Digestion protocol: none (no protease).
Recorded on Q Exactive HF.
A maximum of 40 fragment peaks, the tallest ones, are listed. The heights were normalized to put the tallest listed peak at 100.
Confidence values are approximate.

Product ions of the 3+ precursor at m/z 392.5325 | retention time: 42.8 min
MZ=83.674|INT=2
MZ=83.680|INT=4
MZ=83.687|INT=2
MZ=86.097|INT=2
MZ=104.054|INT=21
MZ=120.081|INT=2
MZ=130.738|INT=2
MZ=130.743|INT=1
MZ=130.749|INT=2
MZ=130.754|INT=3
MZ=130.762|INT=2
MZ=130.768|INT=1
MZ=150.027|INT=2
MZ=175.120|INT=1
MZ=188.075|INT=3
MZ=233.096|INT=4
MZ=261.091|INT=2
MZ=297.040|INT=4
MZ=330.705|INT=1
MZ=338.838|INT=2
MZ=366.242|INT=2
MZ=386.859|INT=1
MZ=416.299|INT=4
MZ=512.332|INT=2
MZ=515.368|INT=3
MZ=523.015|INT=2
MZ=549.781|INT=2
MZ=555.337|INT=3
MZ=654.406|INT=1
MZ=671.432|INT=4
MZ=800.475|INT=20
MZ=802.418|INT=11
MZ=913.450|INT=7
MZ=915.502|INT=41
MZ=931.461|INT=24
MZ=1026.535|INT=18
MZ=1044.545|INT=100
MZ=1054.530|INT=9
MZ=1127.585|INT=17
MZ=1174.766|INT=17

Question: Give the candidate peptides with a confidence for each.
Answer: MEDIERQVR
Confidence: probable

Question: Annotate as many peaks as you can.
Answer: 86.10: Imm-L/I, 104.05: Imm-M, 175.12: y1, 233.10: a2, 261.09: b2, 386.86: p-NH3+++, 800.48: y6, 915.50: y7, 1026.54: y8-H2O, 1044.55: y8

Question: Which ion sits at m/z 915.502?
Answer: That's y7 at m/z 915.502, in other words the last 7 residues (DIERQVR), charge 1+.

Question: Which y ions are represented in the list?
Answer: y1, y6, y7 and y8.

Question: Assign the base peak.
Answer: The ion observed at m/z 1044.545 is y8. It represents the last 8 residues (EDIERQVR), charge 1+.